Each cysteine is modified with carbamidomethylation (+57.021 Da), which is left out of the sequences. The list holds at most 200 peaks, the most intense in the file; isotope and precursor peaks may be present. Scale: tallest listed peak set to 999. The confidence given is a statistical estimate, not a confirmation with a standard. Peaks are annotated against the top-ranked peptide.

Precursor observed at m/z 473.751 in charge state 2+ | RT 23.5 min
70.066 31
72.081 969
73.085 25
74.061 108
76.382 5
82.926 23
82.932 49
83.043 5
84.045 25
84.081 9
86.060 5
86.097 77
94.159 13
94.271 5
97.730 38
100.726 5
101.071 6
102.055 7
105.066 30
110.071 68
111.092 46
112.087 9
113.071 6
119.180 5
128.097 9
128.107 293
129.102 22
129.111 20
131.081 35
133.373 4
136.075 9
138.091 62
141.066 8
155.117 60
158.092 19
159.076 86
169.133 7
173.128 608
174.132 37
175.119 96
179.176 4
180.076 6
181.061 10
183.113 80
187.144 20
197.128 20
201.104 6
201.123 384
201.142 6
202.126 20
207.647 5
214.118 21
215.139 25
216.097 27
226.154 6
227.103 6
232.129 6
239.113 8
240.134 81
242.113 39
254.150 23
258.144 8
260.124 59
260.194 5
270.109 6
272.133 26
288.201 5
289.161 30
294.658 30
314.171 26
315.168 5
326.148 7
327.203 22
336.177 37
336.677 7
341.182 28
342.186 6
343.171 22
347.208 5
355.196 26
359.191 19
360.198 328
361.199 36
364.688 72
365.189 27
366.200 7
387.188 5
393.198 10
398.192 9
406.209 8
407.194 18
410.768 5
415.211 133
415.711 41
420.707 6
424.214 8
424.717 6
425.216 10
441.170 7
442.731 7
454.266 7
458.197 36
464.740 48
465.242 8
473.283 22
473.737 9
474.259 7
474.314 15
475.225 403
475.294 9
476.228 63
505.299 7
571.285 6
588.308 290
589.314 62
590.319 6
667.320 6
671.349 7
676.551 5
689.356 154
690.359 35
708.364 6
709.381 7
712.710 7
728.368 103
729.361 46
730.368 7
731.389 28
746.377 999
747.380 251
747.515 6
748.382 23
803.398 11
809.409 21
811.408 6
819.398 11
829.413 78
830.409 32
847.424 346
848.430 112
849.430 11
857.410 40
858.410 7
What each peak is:
  72.081 Imm-V
  73.085 Imm-V iso1
  74.061 Imm-T
  86.097 Imm-L/I
  112.087 Imm-R-NH3
  131.081 int TG-CO
  141.066 int TG-H2O
  158.092 y1-NH3
  159.076 int TG
  173.128 a2
  174.132 a2 iso1
  175.119 y1
  183.113 b2-H2O
  187.144 int TL-CO
  197.128 int TL-H2O
  201.123 b2
  202.126 b2 iso1
  215.139 int TL
  240.134 b3-H2O
  242.113 int TGT-H2O
  258.144 b3
  260.124 int TGT
  272.133 y2-NH3
  289.161 y2
  294.658 y5(2+)
  336.177 y6-H2O(2+)
  336.677 y6-H2O(2+) iso1
  341.182 b4-H2O
  342.186 y3-H2O
  343.171 y3-NH3
  359.191 b4
  360.198 y3
  361.199 y3 iso1
  364.688 y7-H2O(2+)
  365.189 y7-H2O(2+) iso1
  387.188 int GTLD
  415.211 y8-H2O(2+)
  415.711 y8-H2O(2+) iso1
  424.214 y8(2+)
  424.717 y8(2+) iso1
  454.266 b5-H2O
  458.197 y4-NH3
  464.740 precursor-H2O(2+)
  465.242 precursor-H2O(2+) iso1
  571.285 y5-NH3
  588.308 y5
  589.314 y5 iso1
  590.319 y5 iso2
  671.349 y6-H2O
  689.356 y6
  690.359 y6 iso1
  728.368 y7-H2O
  746.377 y7
  747.380 y7 iso1
  748.382 y7 iso2
  829.413 y8-H2O
  830.409 y8-H2O iso1
  847.424 y8
  848.430 y8 iso1
  849.430 y8 iso2
Candidates, best first:
- VTGTLDANR (very high, 99%)
Intensity explained: 76%; Cleavages seen: 7 of 8; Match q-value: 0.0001; Taxon: Mus musculus; Neutral mass: 945.487 Da; Residues whose order the peaks leave open: L5-D6

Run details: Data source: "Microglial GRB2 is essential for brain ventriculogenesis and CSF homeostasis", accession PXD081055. The sample is from Mus musculus. Conditions of this sample: material: whole brain; genotype: wild type (Grb2 fl/fl control). Digestion of the proteins employed trypsin. Spectra were recorded on Q Exactive Plus using HCD fragmentation.